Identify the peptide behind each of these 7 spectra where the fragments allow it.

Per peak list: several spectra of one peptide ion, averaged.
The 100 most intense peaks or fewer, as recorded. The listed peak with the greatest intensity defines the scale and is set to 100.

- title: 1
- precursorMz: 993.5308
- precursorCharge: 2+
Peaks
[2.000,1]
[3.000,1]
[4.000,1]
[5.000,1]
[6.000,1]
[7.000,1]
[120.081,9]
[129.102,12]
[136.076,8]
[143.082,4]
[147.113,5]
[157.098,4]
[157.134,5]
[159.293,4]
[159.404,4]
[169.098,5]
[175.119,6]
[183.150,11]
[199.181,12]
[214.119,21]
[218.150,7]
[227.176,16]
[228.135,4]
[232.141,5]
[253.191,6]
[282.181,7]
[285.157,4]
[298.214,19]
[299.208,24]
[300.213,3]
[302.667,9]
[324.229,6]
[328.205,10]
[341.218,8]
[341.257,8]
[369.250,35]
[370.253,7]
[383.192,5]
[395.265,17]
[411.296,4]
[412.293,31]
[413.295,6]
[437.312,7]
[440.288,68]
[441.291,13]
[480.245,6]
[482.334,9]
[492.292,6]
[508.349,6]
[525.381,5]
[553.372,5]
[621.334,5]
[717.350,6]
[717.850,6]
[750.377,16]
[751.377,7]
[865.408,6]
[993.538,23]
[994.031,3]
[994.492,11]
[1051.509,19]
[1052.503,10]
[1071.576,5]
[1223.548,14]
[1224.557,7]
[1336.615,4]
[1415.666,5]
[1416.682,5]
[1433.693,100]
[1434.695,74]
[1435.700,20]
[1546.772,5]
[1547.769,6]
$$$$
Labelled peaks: y1 (175.12), y2 (232.14), y4 (492.29), y5 (621.33), y6 (750.38), y7 (865.41), y9 (1051.51), y11 (1223.55), y13 (1433.69), y13^2+ (717.35), y14 (1546.77), b2 (227.18), b3 (298.21), b4 (369.25), b5 (440.29), b6 (553.37), a2 (199.18), a4 (341.26), a5 (412.29), a6 (525.38), parent^2+ (993.54), internal AA (143.08), internal AAA (214.12), internal AIP (282.18), internal IPI (324.23), internal PIGD (383.19), internal AIPI (395.27), Imm-F (120.08), b4 M+1 (370.25), a5 M+1 (413.30), b5 M+1 (441.29), y13^2+ M+1 (717.85), y6 M+1 (751.38), parent^2+ M+1 (994.03), y9 M+1 (1052.50), y11 M+1 (1224.56), y13 M+1 (1434.70), y13 M+2 (1435.70), y14 M+1 (1547.77)
Proposed sequence: ILAAAIPIGDSVDEEFLGR
Confidence: 99%
Other candidates: nothing close
Explained intensity: 76%
Backbone bonds with an ion: 13 of 18
Residues the ladder does not order: P7-I8, G9-D10, S11-V12, F16-L17

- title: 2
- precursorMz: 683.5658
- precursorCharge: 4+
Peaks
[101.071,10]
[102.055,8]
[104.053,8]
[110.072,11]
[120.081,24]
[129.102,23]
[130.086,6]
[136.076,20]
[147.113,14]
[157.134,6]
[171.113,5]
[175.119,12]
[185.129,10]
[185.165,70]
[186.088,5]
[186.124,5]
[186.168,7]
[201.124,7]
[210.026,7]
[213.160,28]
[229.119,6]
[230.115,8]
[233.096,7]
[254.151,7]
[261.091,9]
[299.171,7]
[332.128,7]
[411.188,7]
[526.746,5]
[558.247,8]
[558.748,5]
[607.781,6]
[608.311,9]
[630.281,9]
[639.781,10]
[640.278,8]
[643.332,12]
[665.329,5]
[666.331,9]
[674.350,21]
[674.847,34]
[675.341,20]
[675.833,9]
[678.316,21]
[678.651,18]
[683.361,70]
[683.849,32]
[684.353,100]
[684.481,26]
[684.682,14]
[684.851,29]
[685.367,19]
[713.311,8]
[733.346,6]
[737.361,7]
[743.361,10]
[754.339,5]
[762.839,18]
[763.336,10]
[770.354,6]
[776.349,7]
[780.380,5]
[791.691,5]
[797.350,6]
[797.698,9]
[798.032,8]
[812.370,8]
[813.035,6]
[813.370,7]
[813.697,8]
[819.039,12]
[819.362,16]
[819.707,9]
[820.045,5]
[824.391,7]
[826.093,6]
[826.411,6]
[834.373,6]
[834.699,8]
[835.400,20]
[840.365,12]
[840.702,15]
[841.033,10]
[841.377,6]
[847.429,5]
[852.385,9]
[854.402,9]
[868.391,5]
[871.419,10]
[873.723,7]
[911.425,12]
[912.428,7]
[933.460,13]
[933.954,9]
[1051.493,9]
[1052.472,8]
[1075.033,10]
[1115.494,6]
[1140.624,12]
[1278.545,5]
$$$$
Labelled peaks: y1 (175.12), y5 (608.31), y6 (737.36), y7 (824.39), y8 (911.43), y10 (1115.49), y10^2+ (558.25), y11 (1278.55), y11^2+ (639.78), y12^2+ (713.31), y19^3+ (754.34), y20^3+ (797.35), y21^3+ (840.37), b2 (213.16), y8-64 (847.43), y10-64 (1051.49), y11-64^2+ (607.78), y14-18^2+ (834.37), a2 (185.17), Imm-E (102.06), Imm-M (104.05), Imm-F (120.08), Imm-Y (136.08), a2 M+1 (186.17), y10^2+ M+1 (558.75), y11^2+ M+1 (640.28), y21^3+ M+1 (840.70), y21^3+ M+2 (841.03), y21^3+ M+3 (841.38), y8 M+1 (912.43)
Proposed sequence: IVEENGEKFM[+15.9949]LFYGM[+15.9949]SSESAM[+15.9949]KR
Confidence: 99%
Other candidates: nothing close
Explained intensity: 28%
Backbone bonds with an ion: 11 of 22
Protein: GMP reductase (guaC, P60560)
Residues the ladder does not order: I1-V2, N5-L11, G14-M15, S19-K22

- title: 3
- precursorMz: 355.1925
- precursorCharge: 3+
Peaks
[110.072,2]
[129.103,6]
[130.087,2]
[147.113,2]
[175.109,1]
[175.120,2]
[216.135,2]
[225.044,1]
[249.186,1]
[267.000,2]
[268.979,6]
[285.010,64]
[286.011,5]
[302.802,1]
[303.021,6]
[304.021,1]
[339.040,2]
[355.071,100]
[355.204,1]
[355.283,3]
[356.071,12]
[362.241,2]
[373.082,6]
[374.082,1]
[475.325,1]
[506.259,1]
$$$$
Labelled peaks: y1 (147.11), y3 (362.24), y4 (475.33), y1-18 (129.10), y1-17 (130.09), a2 (216.14)
Proposed sequence: KDDETLSKK
Confidence: 90%
Other candidates: nothing close
Explained intensity: 6%
Backbone bonds with an ion: 3 of 8
Protein: Phosphoglycerate kinase (pgk, P0A799)
Residues the ladder does not order: K1-T5, S7-K8

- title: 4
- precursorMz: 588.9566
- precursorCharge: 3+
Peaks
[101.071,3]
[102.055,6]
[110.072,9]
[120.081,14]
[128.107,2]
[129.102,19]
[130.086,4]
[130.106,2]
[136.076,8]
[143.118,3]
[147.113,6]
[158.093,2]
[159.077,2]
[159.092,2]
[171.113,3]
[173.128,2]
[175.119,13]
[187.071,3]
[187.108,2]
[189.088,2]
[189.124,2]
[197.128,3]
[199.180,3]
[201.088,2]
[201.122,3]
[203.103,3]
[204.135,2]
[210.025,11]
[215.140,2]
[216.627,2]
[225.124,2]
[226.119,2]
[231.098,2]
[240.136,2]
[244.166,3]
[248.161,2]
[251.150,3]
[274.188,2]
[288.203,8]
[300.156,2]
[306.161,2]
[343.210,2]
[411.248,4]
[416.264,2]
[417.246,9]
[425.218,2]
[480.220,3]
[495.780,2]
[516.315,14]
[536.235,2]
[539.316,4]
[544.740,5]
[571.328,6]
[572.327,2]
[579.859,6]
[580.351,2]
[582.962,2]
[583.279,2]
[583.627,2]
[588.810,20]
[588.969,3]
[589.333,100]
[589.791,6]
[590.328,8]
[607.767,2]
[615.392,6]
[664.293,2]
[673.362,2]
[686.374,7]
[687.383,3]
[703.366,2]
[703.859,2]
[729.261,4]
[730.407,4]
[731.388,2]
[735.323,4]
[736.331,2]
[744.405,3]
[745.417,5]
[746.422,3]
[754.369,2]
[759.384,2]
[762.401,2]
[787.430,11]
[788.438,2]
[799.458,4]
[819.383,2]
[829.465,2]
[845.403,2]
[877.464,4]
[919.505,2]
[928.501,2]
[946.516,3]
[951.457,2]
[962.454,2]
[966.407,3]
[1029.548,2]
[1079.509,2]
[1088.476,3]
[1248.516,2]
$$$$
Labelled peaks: y1 (175.12), y2 (274.19), y3 (411.25), y5 (686.37), y6 (799.46), y7 (928.50), y8 (1029.55), y12^2+ (754.37), b4 (536.24), b8 (966.41), y1-17 (158.09), b2-18 (240.14), parent-17^3+ (583.28), Imm-Q (101.07), Imm-E (102.06), Imm-H (110.07), Imm-F (120.08), Imm-Y (136.08), y5 M+1 (687.38)
Proposed sequence: KEYDEATELFQHVR
Confidence: 99%
Other candidates: nothing close
Explained intensity: 19%
Backbone bonds with an ion: 9 of 13
Protein: tRNA-dihydrouridine(16) synthase (dusC, P33371)
Residues the ladder does not order: K1-E2, Y3-D4, E5-A6, F10-Q11

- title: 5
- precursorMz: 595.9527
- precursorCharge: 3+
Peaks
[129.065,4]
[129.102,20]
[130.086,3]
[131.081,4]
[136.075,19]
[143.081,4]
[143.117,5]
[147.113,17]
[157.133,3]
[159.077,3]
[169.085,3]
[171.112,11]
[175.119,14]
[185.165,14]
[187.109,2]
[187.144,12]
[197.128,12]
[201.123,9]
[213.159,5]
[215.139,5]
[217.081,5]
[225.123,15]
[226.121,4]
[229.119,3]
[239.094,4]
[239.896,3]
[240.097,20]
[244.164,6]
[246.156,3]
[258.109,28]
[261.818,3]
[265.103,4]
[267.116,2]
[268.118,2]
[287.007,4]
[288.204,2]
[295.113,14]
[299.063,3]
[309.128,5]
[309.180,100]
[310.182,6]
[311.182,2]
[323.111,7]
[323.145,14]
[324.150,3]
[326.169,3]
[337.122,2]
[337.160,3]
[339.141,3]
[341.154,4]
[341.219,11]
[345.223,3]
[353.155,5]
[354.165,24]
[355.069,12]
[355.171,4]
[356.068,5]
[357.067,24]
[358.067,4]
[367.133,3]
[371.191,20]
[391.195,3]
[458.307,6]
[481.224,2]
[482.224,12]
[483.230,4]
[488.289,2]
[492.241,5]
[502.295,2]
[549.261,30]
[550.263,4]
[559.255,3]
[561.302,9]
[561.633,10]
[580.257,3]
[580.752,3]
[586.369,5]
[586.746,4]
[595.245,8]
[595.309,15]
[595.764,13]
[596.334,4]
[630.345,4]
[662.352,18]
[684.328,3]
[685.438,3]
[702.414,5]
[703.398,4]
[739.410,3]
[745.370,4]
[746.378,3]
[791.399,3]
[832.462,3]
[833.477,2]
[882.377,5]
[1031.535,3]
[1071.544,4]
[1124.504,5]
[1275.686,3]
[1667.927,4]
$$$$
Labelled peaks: y1 (175.12), y3 (391.20), y4 (492.24), y5 (549.26), y6 (662.35), y7 (791.40), b2 (213.16), b8 (882.38), b10 (1124.50), a2 (185.17), y5 M+1 (550.26)
Proposed sequence: IVDNHN[+0.9840]GMLELGTSER
Confidence: 60%
Other candidates: IVDN[+0.9840]HNGMLELGTSER (25%)
The doubt is over which residue is modified.
Protein: Sensor histidine kinase EnvZ (envZ, P0AEJ4)

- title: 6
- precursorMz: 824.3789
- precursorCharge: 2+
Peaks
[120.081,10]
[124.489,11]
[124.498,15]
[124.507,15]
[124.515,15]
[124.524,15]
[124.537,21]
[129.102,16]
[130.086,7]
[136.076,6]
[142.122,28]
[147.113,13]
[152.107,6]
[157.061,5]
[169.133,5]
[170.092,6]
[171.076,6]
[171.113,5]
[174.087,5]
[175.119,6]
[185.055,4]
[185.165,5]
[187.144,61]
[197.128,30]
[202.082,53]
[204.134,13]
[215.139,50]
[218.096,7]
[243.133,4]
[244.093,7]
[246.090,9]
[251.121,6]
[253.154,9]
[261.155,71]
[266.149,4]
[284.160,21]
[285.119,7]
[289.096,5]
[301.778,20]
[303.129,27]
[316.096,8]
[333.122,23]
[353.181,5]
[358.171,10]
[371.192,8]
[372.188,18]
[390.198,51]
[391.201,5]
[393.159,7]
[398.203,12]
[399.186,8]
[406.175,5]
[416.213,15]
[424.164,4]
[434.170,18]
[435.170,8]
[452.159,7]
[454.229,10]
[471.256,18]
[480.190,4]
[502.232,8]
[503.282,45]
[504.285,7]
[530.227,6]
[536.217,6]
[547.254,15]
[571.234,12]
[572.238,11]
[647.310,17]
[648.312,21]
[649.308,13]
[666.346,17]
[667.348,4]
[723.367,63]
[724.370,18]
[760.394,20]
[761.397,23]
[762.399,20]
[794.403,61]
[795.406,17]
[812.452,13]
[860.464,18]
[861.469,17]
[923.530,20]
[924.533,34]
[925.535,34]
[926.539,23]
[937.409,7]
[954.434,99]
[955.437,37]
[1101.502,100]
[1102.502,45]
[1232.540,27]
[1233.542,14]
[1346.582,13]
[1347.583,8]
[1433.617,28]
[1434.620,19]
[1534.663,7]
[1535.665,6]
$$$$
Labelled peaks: y1 (147.11), y2 (204.13), y3 (261.16), y4 (390.20), y5 (503.28), y6 (666.35), y7 (723.37), y8 (794.40), y9 (954.43), y10 (1101.50), y11 (1232.54), y12 (1346.58), y13 (1433.62), y14 (1534.66), b2 (215.14), b4 (416.21), b5 (547.25), y1-18 (129.10), y1-17 (130.09), y4-18 (372.19), y7-18^2+ (353.18), y9-17 (937.41), b2-18 (197.13), b3-18 (284.16), b4-18 (398.20), b4-17 (399.19), b5-17 (530.23), a2 (187.14), internal SN-28 (174.09), internal SN (202.08), internal NM-28 (218.10), internal LE (243.13), internal EGG (244.09), internal NM (246.09), internal TSN-18 (285.12), internal C[+57.0215]AG (289.10), internal TSN (303.13), internal SNM (333.12), internal NMF (393.16), internal TSNM (434.17), internal C[+57.0215]AGY (452.16), internal SNMF (480.19), Imm-F (120.08), Imm-Y (136.08), y4 M+1 (391.20), internal TSNM M+1 (435.17), y5 M+1 (504.29), y6 M+1 (667.35), y7 M+1 (724.37), y8 M+1 (795.41), y9 M+1 (955.44), y10 M+1 (1102.50), y11 M+1 (1233.54), y12 M+1 (1347.58), y13 M+1 (1434.62), y14 M+1 (1535.67)
Proposed sequence: ITSNMFC[+57.0215]AGYLEGGK
Confidence: 99%
Other candidates: nothing close
Explained intensity: 69%
Backbone bonds with an ion: 14 of 14
Residues the ladder does not order: none

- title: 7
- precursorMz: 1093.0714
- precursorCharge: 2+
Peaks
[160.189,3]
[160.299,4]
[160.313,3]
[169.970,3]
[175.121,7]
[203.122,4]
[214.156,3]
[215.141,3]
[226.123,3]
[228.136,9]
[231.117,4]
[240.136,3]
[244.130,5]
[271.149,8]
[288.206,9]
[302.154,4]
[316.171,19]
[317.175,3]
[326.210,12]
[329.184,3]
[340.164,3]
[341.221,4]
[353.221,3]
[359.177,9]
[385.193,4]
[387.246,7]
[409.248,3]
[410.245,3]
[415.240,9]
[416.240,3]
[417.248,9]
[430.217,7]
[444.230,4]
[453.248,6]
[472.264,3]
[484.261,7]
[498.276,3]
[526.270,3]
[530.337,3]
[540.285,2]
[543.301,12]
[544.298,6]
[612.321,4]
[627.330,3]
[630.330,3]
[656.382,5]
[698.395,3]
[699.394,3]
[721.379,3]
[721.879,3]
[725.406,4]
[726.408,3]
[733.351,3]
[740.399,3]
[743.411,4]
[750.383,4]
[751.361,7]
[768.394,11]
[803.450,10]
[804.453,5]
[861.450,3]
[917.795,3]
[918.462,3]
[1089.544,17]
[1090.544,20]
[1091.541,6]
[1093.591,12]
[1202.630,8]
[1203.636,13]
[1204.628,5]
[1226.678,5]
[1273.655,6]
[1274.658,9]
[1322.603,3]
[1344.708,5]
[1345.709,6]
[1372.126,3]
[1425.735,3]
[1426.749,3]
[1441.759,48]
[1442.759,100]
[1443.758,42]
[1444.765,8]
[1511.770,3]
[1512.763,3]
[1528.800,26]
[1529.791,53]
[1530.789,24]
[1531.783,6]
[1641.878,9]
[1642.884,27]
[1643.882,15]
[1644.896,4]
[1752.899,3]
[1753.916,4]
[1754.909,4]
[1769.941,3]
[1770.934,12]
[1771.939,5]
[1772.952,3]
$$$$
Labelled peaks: y1 (175.12), y2 (288.21), y3 (417.25), y4 (530.34), y7 (803.45), y8 (918.46), y10 (1090.54), y11 (1203.64), y12 (1274.66), y13 (1345.71), y14 (1442.76), y14^2+ (721.88), y15 (1529.79), y16 (1642.88), y17 (1770.93), b3 (316.17), b4 (415.24), b5 (543.30), b6 (656.38), b7 (743.41), y14-17 (1425.74), y15-18 (1511.77), y17-18 (1752.90), y17-17 (1753.92), b5-17 (526.27), b7-18 (725.41), a4 (387.25), internal MV-28 (203.12), internal VQ (228.14), internal MV (231.12), internal PAA (240.14), internal AMV (302.15), internal QLS (329.18), internal VQL (341.22), internal PAAL (353.22), internal MVQ (359.18), internal PAALG (410.25), internal AMVQ (430.22), internal MVQL (472.26), b3 M+1 (317.18), b4 M+1 (416.24), b5 M+1 (544.30), b7-18 M+1 (726.41), y7 M+1 (804.45), y10 M+1 (1091.54), y11 M+1 (1204.63), y14-17 M+1 (1426.75), y14 M+1 (1443.76), y14 M+2 (1444.77), y15-18 M+1 (1512.76), y15 M+1 (1530.79), y15 M+2 (1531.78), y16 M+1 (1643.88), y16 M+2 (1644.90), y17-17 M+1 (1754.91), y17 M+1 (1771.94), y17 M+2 (1772.95)
Proposed sequence: IAMVQLSPAALGN[+0.9840]DMAAIELR
Confidence: 99%
Other candidates: nothing close
Explained intensity: 67%
Backbone bonds with an ion: 15 of 20
Protein: DNA polymerase III subunit tau (dnaX, P06710)
Residues the ladder does not order: I1-M3, G12-N13, M15-A17

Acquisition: The sample was taken from Escherichia coli. Fragmentation = HCD.